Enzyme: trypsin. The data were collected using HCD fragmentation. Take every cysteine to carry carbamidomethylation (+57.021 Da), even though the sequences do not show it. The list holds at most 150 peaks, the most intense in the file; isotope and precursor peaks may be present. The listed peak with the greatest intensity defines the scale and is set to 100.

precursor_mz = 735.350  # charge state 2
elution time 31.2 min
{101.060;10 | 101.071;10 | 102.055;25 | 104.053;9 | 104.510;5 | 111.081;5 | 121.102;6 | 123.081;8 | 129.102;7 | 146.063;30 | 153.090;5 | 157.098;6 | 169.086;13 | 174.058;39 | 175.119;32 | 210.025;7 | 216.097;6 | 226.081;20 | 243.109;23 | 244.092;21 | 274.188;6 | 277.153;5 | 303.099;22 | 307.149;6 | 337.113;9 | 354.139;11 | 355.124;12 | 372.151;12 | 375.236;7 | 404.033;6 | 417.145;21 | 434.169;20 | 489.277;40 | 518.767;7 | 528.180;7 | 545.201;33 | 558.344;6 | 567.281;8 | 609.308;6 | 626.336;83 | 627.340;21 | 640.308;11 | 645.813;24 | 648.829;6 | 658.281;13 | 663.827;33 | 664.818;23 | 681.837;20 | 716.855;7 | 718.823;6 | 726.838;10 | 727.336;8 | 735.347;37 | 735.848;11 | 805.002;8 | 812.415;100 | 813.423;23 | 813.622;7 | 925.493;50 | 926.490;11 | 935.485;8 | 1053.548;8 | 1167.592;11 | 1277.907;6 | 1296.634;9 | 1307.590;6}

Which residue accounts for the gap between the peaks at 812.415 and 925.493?
That is a gap of 113.078, so it matches leucine or isoleucine (L/I) (residue mass 113.084).

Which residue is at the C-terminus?
R, arginine.

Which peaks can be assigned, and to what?
| m/z | ion |
|---|---|
| 175.119 | y1 +R |
| 274.188 | y2 +V |
| 375.236 | y3 +T |
| 489.277 | y4 +N |
| 626.336 | y5 +H |
| 812.415 | y6 +W |
| 925.493 | y7 +L |
| 1053.548 | y8 +Q |
| 1167.592 | y9 +N |
| 1296.634 | y10 +E |
| 648.829 | y10^2+ |
| 174.058 | b1 +(ac)-M |
| 303.099 | b2 +E |
| 417.145 | b3 +N |
| 545.201 | b4 +Q |
| 658.281 | b5 +L |
| 609.308 | y5-NH3 |
| 518.767 | y8-NH3^2+ |
| 640.308 | y10-NH3^2+ |
| 528.180 | b4-NH3 |
| 146.063 | a1 |
| 726.838 | prec-NH3^2+ |
| 735.347 | prec^2+ |
| 216.097 | internal NT |
| 226.081 | internal EN-H2O |
| 243.109 | internal NQ |
| 244.092 | internal EN |
| 354.139 | internal ENQ-H2O |
| 372.151 | internal ENQ |
| 101.071 | Imm-Q |
| 102.055 | Imm-E |
| 104.053 | Imm-M |
| 627.340 | y5 M+1 |
| 727.336 | prec-NH3^2+ M+1 |
| 735.848 | prec^2+ M+1 |
| 813.423 | y6 M+1 |
| 926.490 | y7 M+1 |

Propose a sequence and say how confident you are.
(ac)-MENQLWHNTVR
Estimated confidence: 99%

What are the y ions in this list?
y1, y2, y3, y4, y5, y6, y7, y8, y9 and y10.

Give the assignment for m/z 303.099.
What appears at m/z 303.099 is b2, namely the first 2 residues (ME), charge 1+.